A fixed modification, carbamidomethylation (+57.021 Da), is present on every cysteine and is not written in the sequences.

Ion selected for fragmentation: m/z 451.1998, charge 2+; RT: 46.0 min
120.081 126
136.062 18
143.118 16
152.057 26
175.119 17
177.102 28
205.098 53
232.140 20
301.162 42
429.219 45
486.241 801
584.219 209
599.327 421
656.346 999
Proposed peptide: FGLGQS[Phospho]GR
Assignment confidence: 0.99
Could also be: nothing close
Modifications: phosphorylation on S6 | Chemical formula: C35H57N12O14P | Intensity explained: 98% | Backbone bonds with an ion: 4 of 7 | From protein: CLIP-associating protein 1 (Clasp1, Q80TV8) | Species: Mus musculus | Order not shown by the fragments: F1-G2, G4-S6
Marked peaks:
y1 +R: 175.12
y2 +G: 232.14
y5 +GQS[Phospho]: 584.22
b2 +FG: 205.10
y3-H3PO4: 301.16
y4-H3PO4: 429.22
y6-H3PO4: 599.33
y7-H3PO4: 656.35
b5-NH3: 486.24
a2: 177.10
immonium F: 120.08

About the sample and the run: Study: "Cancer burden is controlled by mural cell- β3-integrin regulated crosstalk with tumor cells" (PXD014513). Source species: Mus musculus. Sample details: extract: TiO2 phosphopeptide enrichment. Cleavage enzyme: trypsin. MS used: Q Exactive Plus.